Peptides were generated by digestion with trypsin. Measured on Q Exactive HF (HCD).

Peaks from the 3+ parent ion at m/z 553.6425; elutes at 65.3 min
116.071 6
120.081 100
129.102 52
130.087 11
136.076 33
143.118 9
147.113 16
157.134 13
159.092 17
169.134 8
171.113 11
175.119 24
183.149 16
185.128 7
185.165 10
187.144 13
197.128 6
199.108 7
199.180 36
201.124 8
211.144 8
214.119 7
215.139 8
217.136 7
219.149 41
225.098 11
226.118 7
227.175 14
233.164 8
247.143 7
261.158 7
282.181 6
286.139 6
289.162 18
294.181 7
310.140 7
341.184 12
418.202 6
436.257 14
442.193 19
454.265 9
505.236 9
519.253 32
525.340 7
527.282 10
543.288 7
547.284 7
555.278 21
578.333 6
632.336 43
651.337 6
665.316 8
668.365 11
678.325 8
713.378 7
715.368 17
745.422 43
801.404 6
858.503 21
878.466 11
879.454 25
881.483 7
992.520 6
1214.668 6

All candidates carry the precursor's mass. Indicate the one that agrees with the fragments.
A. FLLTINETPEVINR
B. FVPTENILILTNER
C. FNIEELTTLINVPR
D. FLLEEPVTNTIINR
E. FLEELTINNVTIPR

B
b and y ions that find a matching peak: 3 for A, 9 for B, 2 for C, 4 for D and 4 for E.

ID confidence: 99%
Matched peaks:
Imm-F	120.081
y1	175.119
a2	219.149
b2	247.143
y3	418.202
int PTEN	442.193
y4	519.253
int PTENI	555.278
y5	632.336
int PTENIL	668.365
y6	745.422
b7	801.404
y7	858.503
y10	1214.668